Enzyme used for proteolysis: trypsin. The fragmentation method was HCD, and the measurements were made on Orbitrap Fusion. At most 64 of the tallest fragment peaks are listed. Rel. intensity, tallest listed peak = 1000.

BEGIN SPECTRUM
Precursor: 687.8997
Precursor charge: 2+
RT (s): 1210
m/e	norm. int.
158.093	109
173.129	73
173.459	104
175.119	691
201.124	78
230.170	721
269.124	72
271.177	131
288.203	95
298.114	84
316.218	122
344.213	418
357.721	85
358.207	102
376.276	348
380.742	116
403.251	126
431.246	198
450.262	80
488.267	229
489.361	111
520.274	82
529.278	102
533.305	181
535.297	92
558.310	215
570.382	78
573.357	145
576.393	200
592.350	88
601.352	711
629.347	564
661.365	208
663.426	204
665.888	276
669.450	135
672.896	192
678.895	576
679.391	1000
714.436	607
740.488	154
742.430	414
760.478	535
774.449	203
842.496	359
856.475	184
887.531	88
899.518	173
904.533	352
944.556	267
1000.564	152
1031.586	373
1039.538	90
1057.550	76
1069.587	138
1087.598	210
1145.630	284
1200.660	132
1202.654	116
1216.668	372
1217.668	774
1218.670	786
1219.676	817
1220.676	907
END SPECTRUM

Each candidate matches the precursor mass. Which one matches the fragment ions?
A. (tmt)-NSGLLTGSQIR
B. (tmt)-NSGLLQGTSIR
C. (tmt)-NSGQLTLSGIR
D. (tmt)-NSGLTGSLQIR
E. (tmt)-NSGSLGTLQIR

B

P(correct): 0.99
Fragment annotation: 158.093 (y_1-NH3), 173.129 (SI-CO internal), 175.119 (y_1), 201.124 (SI internal), 230.170 (whole tag), 271.177 (y_2-NH3), 288.203 (y_2), 316.218 (a_1), 344.213 (b_1), 358.207 (y_3-NH3), 403.251 (a_2), 431.246 (b_2), 488.267 (b_3), 533.305 (y_5), 573.357 (a_4), 601.352 (b_4), 661.365 (y_6), 678.895 (precursor-H2O++), 679.391 (precursor-NH3++), 714.436 (b_5), 774.449 (y_7), 842.496 (b_6), 887.531 (y_8), 899.518 (b_7), 944.556 (y_9), 1000.564 (b_8), 1031.586 (y_10), 1069.587 (b_9-H2O), 1087.598 (b_9)
Looks chimeric with: (tmt)-QVLVAPGNAGTAC(cam)SEK(tmt), 3+, precursor 687.38. Ions: 376.276 (y_1), 570.382 (b_3), 592.350 (y_3), 669.450 (b_4), 740.488 (b_5)